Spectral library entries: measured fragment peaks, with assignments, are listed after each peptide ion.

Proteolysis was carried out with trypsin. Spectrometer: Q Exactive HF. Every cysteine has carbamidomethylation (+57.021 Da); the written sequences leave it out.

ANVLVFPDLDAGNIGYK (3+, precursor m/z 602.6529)
357.176 / 100 int LDAG
244.092 / 62 int DAG
246.181 / 30
186.087 / 24 b2
359.264 / 24
147.113 / 21 y1
585.325 / 18
285.156 / 15 b3
456.245 / 15
129.102 / 14 y1-H2O
329.182 / 14
213.087 / 14
837.405 / 11 y8
213.159 / 11
367.196 / 10 y3
235.107 / 10
722.381 / 8 y7
185.165 / 8
216.097 / 8
651.347 / 8 y6
173.128 / 7
398.237 / 7 b4
339.164 / 4
226.081 / 4
340.149 / 4
201.123 / 4
136.076 / 4 immonium Y
480.282 / 4 y4
353.218 / 3
581.791 / 3 y11^2+
175.118 / 3
169.060 / 3 b2-NH3
1065.529 / 3 y10
441.196 / 3 int PDLD
950.482 / 3 y9
263.103 / 3
1162.556 / 2
381.209 / 2 b4-NH3
264.103 / 2
219.149 / 2
Confidence: very strong, 99%

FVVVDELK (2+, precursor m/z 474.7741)
120.081 / 100 immonium F
219.149 / 69 a2
72.081 / 49 immonium V
702.406 / 27 y6
247.143 / 18 b2
86.097 / 12 immonium L/I
260.196 / 12 y2
504.266 / 10 y4
147.112 / 9 y1
603.333 / 9 y5
443.213 / 8 int VVDE
171.149 / 8 int VV-CO
245.076 / 8 int DE
344.144 / 8 int VDE
129.102 / 7 y1-H2O
573.371 / 7
199.144 / 7 int VV
314.170 / 6 int VVD
70.066 / 5
175.119 / 5
371.228 / 4 y3-H2O
84.081 / 4 immonium K-NH3
358.161 / 4 int DEL
457.228 / 4 int VDEL
130.086 / 4 y1-NH3
215.102 / 3 int VD
389.239 / 3 y3
415.218 / 3
849.487 / 2
801.468 / 2 y7
472.324 / 2
136.075 / 2
684.403 / 2
183.149 / 2
249.123 / 1
242.186 / 1 y2-H2O
277.118 / 1
271.176 / 1
201.123 / 1
528.302 / 1
Confidence: very strong, 99%

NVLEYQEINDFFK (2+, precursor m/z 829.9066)
186.124 / 100 a2
214.118 / 56 b2
136.076 / 46 immonium Y
120.081 / 30 immonium F
129.103 / 28 y1-H2O
670.317 / 19 y5
147.113 / 19 y1
141.102 / 18
243.134 / 18 int LE
215.139 / 18 int LE-CO
169.097 / 15
327.203 / 15 b3
369.174 / 14
173.129 / 10
1203.561 / 9 y9
912.439 / 9 y7
130.086 / 9 y1-NH3
556.269 / 8 y4
441.249 / 8 y3
155.082 / 8
228.133 / 7 int IN
303.065 / 7
186.087 / 7
783.406 / 7 y6
175.118 / 7
133.061 / 7
129.066 / 7
127.087 / 6
377.145 / 6 int NDF
294.180 / 6 y2
181.097 / 6
292.130 / 6 int YQ
213.159 / 6 int VL
201.123 / 6
1204.549 / 6 y9 M+1
1332.614 / 5 y10
421.170 / 5 int EYQ
1040.510 / 5 y8
185.164 / 5 int VL-CO
258.109 / 5 int QE
Confidence: very strong, 99%

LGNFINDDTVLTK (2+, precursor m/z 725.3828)
214.155 / 100
285.155 / 89 b3
905.457 / 83 y8
120.081 / 81 immonium F
214.118 / 72
129.102 / 64 y1-H2O
147.113 / 63 y1
136.076 / 60
197.128 / 59
201.123 / 52
196.144 / 48
1018.534 / 46 y9
361.245 / 43 y3
387.201 / 36 y7-H2O^2+
248.160 / 36 y2
242.149 / 36
523.291 / 35
130.086 / 35 y1-NH3
234.122 / 34
404.231 / 33 a4
860.386 / 32
129.066 / 32
1208.620 / 30
171.113 / 29 b2
638.312 / 28
901.533 / 27
224.139 / 27
233.164 / 26
430.194 / 26
1095.528 / 26
500.285 / 24
432.223 / 24 b4
218.150 / 23
215.139 / 23
319.140 / 22 int GNF
994.483 / 22
1165.628 / 21
1064.594 / 21
527.211 / 21
101.071 / 21
Confidence: very strong, 99%

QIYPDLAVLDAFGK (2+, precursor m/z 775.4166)
214.155 / 100 a2
136.075 / 74 immonium Y
197.128 / 40
242.149 / 39 b2
1145.628 / 35 y11
196.144 / 34
213.086 / 32 int PD
224.139 / 29 b2-H2O
650.349 / 24 y6
120.081 / 24 immonium F
326.171 / 22 int PDL
204.133 / 19 y2
397.206 / 19 int PDLA
749.414 / 18 y7
422.239 / 18 y4
820.449 / 17 y8
147.113 / 16 y1
387.201 / 16 b3-H2O
351.202 / 16 y3
201.123 / 16
496.274 / 15 int PDLAV
169.133 / 15
129.102 / 15 y1-H2O
129.066 / 14
537.266 / 12 y5
1073.575 / 12
173.128 / 11
225.122 / 7 b2-NH3
1048.565 / 7 y10
933.532 / 7 y9
724.390 / 7
376.149 / 7 int YPD
604.324 / 6
830.481 / 6
327.128 / 6
300.155 / 6 int DLA
1309.681 / 6
1308.665 / 6
405.213 / 6 b3
185.092 / 5 int PD-CO
Confidence: very strong, 99%